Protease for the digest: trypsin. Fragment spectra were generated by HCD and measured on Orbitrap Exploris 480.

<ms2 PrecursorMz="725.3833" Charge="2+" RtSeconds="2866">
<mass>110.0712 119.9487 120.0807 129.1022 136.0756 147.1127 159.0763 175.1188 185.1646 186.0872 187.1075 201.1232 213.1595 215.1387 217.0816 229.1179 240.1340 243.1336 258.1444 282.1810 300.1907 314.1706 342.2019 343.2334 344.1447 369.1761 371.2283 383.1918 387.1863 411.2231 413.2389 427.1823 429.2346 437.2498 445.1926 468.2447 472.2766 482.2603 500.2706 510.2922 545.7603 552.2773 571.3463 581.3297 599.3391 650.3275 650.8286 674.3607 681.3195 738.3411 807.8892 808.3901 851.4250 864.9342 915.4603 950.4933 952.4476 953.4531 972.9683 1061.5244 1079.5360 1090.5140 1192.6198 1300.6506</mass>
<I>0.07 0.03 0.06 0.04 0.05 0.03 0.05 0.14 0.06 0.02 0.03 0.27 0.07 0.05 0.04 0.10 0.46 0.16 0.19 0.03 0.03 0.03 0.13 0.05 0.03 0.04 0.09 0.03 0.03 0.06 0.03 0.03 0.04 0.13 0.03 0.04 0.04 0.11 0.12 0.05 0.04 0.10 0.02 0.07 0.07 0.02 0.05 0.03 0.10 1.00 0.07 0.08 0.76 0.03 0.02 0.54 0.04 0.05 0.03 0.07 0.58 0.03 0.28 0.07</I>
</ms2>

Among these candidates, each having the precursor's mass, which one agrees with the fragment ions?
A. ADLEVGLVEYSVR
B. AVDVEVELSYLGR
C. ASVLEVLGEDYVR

C, namely ASVLEVLGEDYVR. Compare the matched b and y ions: 1 for A, 1 for B and 14 for C.

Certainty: very strong
Matched peaks: 175.1188 is y1+; 437.2498 is y3+; 552.2773 is y4+; 681.3195 is y5+; 738.3411 is y6+; 851.4250 is y7+; 950.4933 is y8+; 1079.5360 is y9+; 1192.6198 is y10+; 159.0763 is b2+; 258.1444 is b3+; 371.2283 is b4+; 500.2706 is b5+; 599.3391 is b6+; 1061.5244 is y9-H2O+; 240.1340 is b3-H2O+; 482.2603 is b5-H2O+; 581.3297 is b6-H2O+; 343.2334 is a4+; 472.2766 is a5+; 571.3463 is a6+; 185.1646 is internal VL-CO; 187.1075 is internal SV; 213.1595 is internal VL; 215.1387 is internal LE-CO; 243.1336 is internal LE; 282.1810 is internal SVL-H2O; 300.1907 is internal SVL; 342.2019 is internal VLE; 429.2346 is internal SVLE; 136.0756 is Y immonium
Likely co-fragmented peptide: DLDTIANEPLHYDWEALR [z=3] - 229.1179 is b2+; 344.1447 is b3+; 445.1926 is b4+; 674.3607 is y5+; 952.4476 is y7+